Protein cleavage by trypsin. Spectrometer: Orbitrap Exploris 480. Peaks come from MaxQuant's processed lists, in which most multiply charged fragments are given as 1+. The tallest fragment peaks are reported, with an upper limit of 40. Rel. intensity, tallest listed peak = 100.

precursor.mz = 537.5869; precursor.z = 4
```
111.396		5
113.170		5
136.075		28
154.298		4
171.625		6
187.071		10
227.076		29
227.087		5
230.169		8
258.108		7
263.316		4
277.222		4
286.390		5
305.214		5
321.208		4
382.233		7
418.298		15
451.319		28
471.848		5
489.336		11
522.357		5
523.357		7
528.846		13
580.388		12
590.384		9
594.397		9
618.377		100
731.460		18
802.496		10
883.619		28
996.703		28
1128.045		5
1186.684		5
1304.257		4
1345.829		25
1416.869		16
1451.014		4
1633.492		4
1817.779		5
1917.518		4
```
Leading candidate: [+304.2071]-LAEIAGEYLK[+304.2071]K[+304.2071] (99%)
PTMs: a TMTpro tag on the N-terminus, a TMTpro tag on K10 and a TMTpro tag on K11 | Monoisotopic mass: 2146.3183 Da | Explained intensity: 69% | Neutral mass: 2146.318 Da | Residues whose order the peaks leave open: G6-E7
Labelled peaks: b3 = 618.377; y1 = 451.319; y2 = 883.619; Y immonium = 136.075; y3 = 996.703; y6 = 1345.829; b4 = 731.460; y7 = 1416.869; b1 = 418.298; y4^2 = 580.388; b2 = 489.336; b5 = 802.496; int GE = 187.071; a3 = 590.384; int AGE = 258.108; cleaved tag = 305.214